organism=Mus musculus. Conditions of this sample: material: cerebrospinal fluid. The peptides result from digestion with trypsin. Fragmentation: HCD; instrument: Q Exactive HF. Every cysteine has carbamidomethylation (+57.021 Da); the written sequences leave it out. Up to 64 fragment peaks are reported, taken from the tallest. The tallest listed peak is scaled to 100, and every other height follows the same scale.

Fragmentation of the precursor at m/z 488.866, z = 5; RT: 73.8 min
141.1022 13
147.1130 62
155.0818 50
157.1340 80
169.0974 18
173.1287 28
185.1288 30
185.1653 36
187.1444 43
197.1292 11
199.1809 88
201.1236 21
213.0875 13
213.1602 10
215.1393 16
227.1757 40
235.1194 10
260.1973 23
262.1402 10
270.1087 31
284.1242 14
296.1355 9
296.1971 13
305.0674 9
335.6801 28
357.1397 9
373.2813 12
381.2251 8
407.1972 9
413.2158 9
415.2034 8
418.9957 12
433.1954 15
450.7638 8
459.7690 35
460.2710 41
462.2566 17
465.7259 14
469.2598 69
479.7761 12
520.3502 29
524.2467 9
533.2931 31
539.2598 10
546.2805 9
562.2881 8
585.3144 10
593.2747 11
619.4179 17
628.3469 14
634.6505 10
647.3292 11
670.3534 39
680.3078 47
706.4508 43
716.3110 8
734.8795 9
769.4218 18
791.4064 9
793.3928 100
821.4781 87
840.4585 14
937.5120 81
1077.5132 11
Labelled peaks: y1 (147.1130); a2 (199.1809); b2 (227.1757); y2 (262.1402); int. PAD (284.1242); int. ASH (296.1355); y6(2+) (335.6801); int. ASHH (433.1954); y4 (462.2566); y9(2+) (469.2598); y5 (533.2931); b12(2+) (628.3469); y6 (670.3534); y14(2+) (734.8795); y7 (769.4218); y8 (840.4585); y9 (937.5120)
Proposed sequence: LLVTLASHHPADFTPAVHASLDK
Certainty: 0.99
Could also be: none
PTMs: none | Monoisotopic mass: 2439.2910 Da | Share of listed intensity explained: 34% | Bond coverage: 11 of 22 | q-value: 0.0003 | Precursor neutral mass: 2439.294 Da | Order not fixed by the main ion series: V3-H9, P10-D12, F13-T14, S20-L21